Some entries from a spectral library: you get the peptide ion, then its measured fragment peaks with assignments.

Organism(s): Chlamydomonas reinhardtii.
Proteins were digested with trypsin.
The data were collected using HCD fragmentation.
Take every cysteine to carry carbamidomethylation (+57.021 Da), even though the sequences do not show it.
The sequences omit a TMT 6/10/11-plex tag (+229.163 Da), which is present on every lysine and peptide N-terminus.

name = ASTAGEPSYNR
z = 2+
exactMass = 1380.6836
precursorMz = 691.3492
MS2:
#1 [112.087,3%] immonium R-NH3
#2 [136.075,6%] immonium Y
#3 [158.092,2%] y1-NH3
#4 [172.854,1%]
#5 [173.149,2%]
#6 [175.119,12%] y1
#7 [175.156,3%]
#8 [176.159,4%]
#9 [186.152,2%]
#10 [188.159,3%]
#11 [230.169,74%] intact tag
#12 [230.181,2%]
#13 [248.180,1%]
#14 [272.134,1%] y2-NH3
#15 [272.171,6%]
#16 [273.212,4%] a1
#17 [301.206,5%] b1
#18 [317.201,5%]
#19 [360.243,1%] a2
#20 [376.250,1%]
#21 [376.274,59%]
#22 [376.295,1%]
#23 [388.236,2%] b2
#24 [422.222,1%]
#25 [430.284,5%]
#26 [445.260,1%]
#27 [448.294,1%]
#28 [461.290,1%] a3
#29 [462.252,1%]
#30 [488.272,1%]
#31 [489.286,2%] b3
#32 [489.358,20%]
#33 [534.297,1%]
#34 [558.380,4%]
#35 [560.320,4%] b4
#36 [576.390,14%]
#37 [602.253,2%]
#38 [617.343,6%] b5
#39 [619.281,6%] y5-NH3
#40 [630.402,3%]
#41 [636.308,20%] y5
#42 [655.395,4%]
#43 [658.340,3%]
#44 [658.394,24%]
#45 [659.344,12%]
#46 [669.334,2%]
#47 [673.406,100%]
#48 [673.450,2%]
#49 [682.342,4%] precursor-H2O++
#50 [682.833,3%] precursor-NH3++
#51 [718.391,9%] a6
#52 [746.386,18%] b6
#53 [893.405,3%] y8
#54 [902.477,1%] a8
#55 [912.461,2%] b8-H2O
#56 [930.470,3%] b8
#57 [947.126,1%]
#58 [994.459,2%] y9
#59 [1081.487,5%] y10
#60 [1152.523,3%]
#61 [1207.563,2%]
#62 [1223.558,4%]
#63 [1224.559,10%]
#64 [1226.569,6%]
ID confidence: very high

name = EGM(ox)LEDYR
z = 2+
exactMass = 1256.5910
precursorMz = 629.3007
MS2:
#1 [112.087,3%] immonium R-NH3
#2 [116.070,2%]
#3 [136.075,10%] immonium Y
#4 [158.092,6%] y1-NH3
#5 [175.118,17%] y1
#6 [206.092,4%]
#7 [230.169,10%] intact tag
#8 [251.102,2%]
#9 [273.212,2%]
#10 [303.144,2%]
#11 [321.155,8%] y2-NH3
#12 [331.217,6%] a1
#13 [338.181,100%] y2
#14 [359.212,9%] b1
#15 [376.275,2%]
#16 [416.233,4%] b2
#17 [453.208,3%] y3
#18 [458.234,2%]
#19 [471.275,2%]
#20 [487.270,3%]
#21 [499.270,7%] b3-CH4SO
#22 [507.217,2%]
#23 [526.252,5%]
#24 [530.312,2%]
#25 [558.307,5%]
#26 [558.344,2%]
#27 [562.263,7%]
#28 [584.360,2%]
#29 [597.302,31%] precursor-CH4SO++
#30 [612.353,5%] b4-CH4SO
#31 [621.790,2%]
#32 [695.335,2%] y5
#33 [713.401,3%]
#34 [714.323,2%]
#35 [741.397,8%] b5-CH4SO
#36 [784.437,3%]
#37 [786.344,3%]
#38 [835.391,5%] y7-CH4SO
#39 [856.422,51%] b6-CH4SO
#40 [905.400,2%]
#41 [920.419,4%] b6
#42 [1035.469,3%]
#43 [1036.468,9%]
#44 [1038.485,4%]
#45 [1039.475,2%]
ID confidence: very high

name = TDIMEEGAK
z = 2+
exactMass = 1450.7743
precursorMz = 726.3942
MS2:
#1 [110.071,2%]
#2 [143.847,2%]
#3 [158.129,1%]
#4 [158.136,2%]
#5 [173.149,6%]
#6 [175.118,2%]
#7 [175.156,4%]
#8 [176.159,5%]
#9 [186.152,4%]
#10 [188.159,6%]
#11 [230.169,73%] intact tag
#12 [248.180,3%]
#13 [287.190,4%]
#14 [303.221,9%] a1
#15 [331.216,15%] b1
#16 [348.243,2%]
#17 [349.226,2%]
#18 [374.258,5%]
#19 [376.274,29%] y1
#20 [402.216,2%]
#21 [428.232,2%] b2-H2O
#22 [446.243,100%] b2
#23 [447.311,7%] y2
#24 [504.332,41%] y3
#25 [531.331,7%] a3
#26 [559.326,29%] b3
#27 [615.365,5%] y4-H2O
#28 [633.374,26%] y4
#29 [662.372,4%] a4
#30 [690.366,23%] b4
#31 [704.378,6%]
#32 [708.378,2%]
#33 [717.386,13%] precursor-H2O++
#34 [744.404,4%] y5-H2O
#35 [762.416,18%] y5
#36 [791.414,9%] a5
#37 [819.409,27%] b5
#38 [893.456,27%] y6
#39 [903.437,2%]
#40 [920.456,7%] a6
#41 [948.450,26%] b6
#42 [1005.471,17%] b7
#43 [1006.540,25%] y7
#44 [1048.518,4%] a8
#45 [1076.508,14%] b8
#46 [1093.531,2%]
#47 [1094.518,7%]
#48 [1103.557,1%] y8-H2O
#49 [1104.541,1%] y8-NH3
#50 [1121.565,13%] y8
#51 [1137.526,2%]
#52 [1204.600,2%]
#53 [1222.612,12%]
#54 [1258.616,2%]
#55 [1275.635,3%]
#56 [1276.634,5%]
#57 [1279.640,4%]
#58 [1293.650,22%]
#59 [1294.651,43%]
#60 [1296.660,20%]
ID confidence: very high